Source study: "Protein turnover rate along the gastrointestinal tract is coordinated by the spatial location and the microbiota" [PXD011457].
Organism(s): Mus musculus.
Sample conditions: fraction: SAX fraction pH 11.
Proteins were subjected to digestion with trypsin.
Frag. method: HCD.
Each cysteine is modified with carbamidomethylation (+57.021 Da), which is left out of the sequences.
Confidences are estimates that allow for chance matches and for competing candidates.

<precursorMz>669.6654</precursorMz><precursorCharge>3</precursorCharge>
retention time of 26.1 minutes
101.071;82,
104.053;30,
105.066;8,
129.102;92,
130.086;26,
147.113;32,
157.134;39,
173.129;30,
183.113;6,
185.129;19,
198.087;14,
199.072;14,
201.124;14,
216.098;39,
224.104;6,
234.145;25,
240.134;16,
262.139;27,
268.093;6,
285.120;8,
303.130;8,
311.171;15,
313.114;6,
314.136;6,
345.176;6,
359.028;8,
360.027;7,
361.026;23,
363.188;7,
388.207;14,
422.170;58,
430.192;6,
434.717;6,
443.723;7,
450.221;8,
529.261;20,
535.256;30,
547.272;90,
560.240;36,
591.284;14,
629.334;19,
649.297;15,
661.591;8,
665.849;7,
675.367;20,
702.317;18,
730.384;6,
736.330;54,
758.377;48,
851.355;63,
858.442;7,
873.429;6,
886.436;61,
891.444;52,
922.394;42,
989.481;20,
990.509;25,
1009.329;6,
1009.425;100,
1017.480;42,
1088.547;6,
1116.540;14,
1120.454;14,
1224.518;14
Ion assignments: 101.071 is immonium Q, 104.053 is immonium M, 129.102 is y1-H2O, 130.086 is y1-NH3, 147.113 is y1, 157.134 is a2, 185.129 is b2, 234.145 is y2, 314.136 is int PSE, 345.176 is y3-H2O, 363.188 is y3, 434.717 is b8-H2O^2, 443.723 is b8^2, 450.221 is y4, 529.261 is y5-H2O, 547.272 is y5, 629.334 is b6, 675.367 is y6, 730.384 is a7, 758.377 is b7, 858.442 is a8, 873.429 is y8-H2O, 886.436 is b8, 891.444 is y8, 989.481 is a9, 990.509 is y9, 1017.480 is b9, 1088.547 is a10, 1116.540 is b10
Ranked matches: {"ALSRSNEQMVSEKPSESK": "confident"}
Modifications: none
Monoisotopic mass: 2005.9739 Da
Precursor error: +0.2 ppm
Intensity explained: 52%
Protein: Calpastatin (Cast, P51125)
Location: 161-178
Observed mass: 2005.974 Da
Order not shown by the fragments: A1-L2, S3-N6, S11-E12